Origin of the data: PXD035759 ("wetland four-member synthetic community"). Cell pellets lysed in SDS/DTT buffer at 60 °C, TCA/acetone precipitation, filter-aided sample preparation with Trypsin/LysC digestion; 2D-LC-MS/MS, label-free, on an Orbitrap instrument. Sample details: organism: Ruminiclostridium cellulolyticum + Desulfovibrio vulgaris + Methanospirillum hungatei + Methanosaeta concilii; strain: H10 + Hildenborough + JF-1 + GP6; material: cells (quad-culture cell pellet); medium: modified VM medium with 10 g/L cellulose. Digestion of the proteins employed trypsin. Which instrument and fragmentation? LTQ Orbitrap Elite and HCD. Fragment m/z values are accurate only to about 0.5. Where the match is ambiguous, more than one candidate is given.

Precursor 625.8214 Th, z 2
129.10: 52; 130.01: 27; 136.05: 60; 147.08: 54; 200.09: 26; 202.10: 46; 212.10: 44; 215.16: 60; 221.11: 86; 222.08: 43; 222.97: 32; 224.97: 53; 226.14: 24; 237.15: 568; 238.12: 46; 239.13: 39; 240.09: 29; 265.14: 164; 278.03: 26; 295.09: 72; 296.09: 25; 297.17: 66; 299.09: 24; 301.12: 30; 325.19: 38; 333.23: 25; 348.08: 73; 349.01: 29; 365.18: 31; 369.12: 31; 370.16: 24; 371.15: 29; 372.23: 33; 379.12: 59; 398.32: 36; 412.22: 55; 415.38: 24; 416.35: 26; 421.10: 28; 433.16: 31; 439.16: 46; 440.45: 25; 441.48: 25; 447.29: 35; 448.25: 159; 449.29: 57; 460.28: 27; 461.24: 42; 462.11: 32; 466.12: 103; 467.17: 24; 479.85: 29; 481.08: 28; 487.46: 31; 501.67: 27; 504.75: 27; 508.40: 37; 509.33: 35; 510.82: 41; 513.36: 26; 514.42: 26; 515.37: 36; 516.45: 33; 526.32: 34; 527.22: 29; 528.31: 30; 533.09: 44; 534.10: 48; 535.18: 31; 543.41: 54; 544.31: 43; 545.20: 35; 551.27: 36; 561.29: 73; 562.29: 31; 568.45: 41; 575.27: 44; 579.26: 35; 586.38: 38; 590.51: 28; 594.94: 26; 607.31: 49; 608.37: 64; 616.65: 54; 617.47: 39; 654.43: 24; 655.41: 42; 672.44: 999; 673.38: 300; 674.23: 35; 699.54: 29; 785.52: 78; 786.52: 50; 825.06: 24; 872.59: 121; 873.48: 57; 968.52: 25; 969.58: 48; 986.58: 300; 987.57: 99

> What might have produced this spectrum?
1) TYNSIPNINSK | secure, 99%

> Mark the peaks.
136.05 = Imm-Y, 147.08 = y_1, 237.15 = a_2, 265.14 = b_2, 379.12 = b_3, 448.25 = b_4-H2O, 461.24 = y_4, 466.12 = b_4, 467.17 = b_4+i, 561.29 = b_5-H2O, 579.26 = b_5, 672.44 = y_6, 673.38 = y_6+i, 785.52 = y_7, 786.52 = y_7+i, 872.59 = y_8, 873.48 = y_8+i, 968.52 = y_9-H2O, 986.58 = y_9, 987.57 = y_9+i

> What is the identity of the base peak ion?
The m/z 672.44 peak is y_6, meaning the last 6 residues (PNINSK), charge 1+.

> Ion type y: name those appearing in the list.
y1, y4, y6, y7, y8 and y9.

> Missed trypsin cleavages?
Zero missed sites.

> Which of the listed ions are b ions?
b2, b3, b4 and b5.